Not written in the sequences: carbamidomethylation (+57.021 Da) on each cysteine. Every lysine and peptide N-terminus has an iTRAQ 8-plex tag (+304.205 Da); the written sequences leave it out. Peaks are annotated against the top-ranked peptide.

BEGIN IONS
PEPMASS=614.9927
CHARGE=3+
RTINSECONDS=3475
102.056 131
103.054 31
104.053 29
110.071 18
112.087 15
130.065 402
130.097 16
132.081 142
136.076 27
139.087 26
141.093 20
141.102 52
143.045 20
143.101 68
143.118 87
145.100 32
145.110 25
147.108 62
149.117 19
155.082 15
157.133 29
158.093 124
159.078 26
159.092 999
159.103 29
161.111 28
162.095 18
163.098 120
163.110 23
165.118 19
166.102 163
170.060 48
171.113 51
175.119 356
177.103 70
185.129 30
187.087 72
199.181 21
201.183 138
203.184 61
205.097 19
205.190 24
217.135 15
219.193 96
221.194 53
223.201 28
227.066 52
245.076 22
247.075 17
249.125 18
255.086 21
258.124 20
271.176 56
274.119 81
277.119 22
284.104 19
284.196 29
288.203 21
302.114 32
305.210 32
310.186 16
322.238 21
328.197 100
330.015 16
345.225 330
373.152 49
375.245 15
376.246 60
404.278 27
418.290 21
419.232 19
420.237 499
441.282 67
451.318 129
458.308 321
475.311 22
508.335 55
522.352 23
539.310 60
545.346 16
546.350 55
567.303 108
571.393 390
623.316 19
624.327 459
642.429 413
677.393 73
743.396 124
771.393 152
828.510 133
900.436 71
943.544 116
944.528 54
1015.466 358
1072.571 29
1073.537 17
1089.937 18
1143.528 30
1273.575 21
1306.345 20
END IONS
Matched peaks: imm. E = 102.06, imm. R-NH3 = 112.09, LG-CO internal = 143.12, AL-CO internal = 157.13, y1-NH3 = 158.09, imm. W = 159.09, LG internal = 171.11, y1 = 175.12, FG-CO internal = 177.10, AL internal = 185.13, FG internal = 205.10, ED-H2O internal = 227.07, ED internal = 245.08, FE-CO internal = 249.13, WA internal = 258.12, y2-NH3 = 271.18, DW-CO internal = 274.12, FE internal = 277.12, LLG internal = 284.20, y2 = 288.20, DW internal = 302.11, tag ion = 305.21, y3-NH3 = 328.20, y3 = 345.23, DWA internal = 373.15, b1 = 420.24, y4-NH3 = 441.28, y4 = 458.31, a2 = 539.31, b2 = 567.30, y5 = 571.39, b3 = 624.33, y6 = 642.43, b4 = 771.39, y7 = 828.51, b5 = 900.44, y8 = 943.54, b6 = 1015.47, y9 = 1072.57
Putative peptide: DFGFEDWALLGLR
ID confidence: secure
Competing matches: none
Molecular formula: C80[13C]7H127N20[15N]O23; Precursor error: -3.0 ppm; Bond coverage: 12 of 12; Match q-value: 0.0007; Neutral mass: 1841.956 Da

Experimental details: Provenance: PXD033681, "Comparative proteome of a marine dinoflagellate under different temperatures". Sample organism: Prorocentrum donghaiense. The sample: material: cells; medium: K medium in filtered seawater (30 psu); itraq mix: 19, 22, 25 and 28 °C, two biological replicates each. Protein digestion was performed with trypsin. Instrument and fragmentation method: Q Exactive, HCD.